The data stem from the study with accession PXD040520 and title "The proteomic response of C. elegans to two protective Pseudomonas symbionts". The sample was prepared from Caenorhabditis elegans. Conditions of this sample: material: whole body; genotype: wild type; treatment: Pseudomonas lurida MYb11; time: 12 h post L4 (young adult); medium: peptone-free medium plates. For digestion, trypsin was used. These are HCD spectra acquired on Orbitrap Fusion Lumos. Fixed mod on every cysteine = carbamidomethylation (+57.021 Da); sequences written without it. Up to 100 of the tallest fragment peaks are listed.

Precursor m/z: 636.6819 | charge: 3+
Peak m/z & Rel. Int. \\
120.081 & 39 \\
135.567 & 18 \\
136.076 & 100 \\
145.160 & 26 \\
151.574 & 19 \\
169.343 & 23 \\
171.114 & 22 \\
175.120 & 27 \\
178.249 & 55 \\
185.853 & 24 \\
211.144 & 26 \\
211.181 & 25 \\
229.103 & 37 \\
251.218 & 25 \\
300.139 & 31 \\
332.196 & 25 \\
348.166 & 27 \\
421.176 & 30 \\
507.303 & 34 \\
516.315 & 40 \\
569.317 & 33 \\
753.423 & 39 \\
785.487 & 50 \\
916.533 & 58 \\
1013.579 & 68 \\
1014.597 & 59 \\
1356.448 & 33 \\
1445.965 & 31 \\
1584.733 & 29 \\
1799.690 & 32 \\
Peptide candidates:
1. VYAADVLYPMAVVALANK	fairly confident, 90%
Modified residues: none
Elemental formula: C89H142N20O24S
Error: +0.6 ppm
Explained intensity: 43%
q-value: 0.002
Protein: mRNA export factor rae-1 (rae-1, Q93454)
Protein positions: 179-196
Organism: Caenorhabditis elegans
Measured neutral mass: 1907.024 Da
Assignments: 332.20 -> y3+, 516.32 -> y5+, 785.49 -> y8+, 916.53 -> y9+, 1013.58 -> y10+, 507.30 -> y10++, 300.14 -> int(PMA), 421.18 -> int(YAAD), 569.32 -> int(PMAVVA), 136.08 -> immonium Y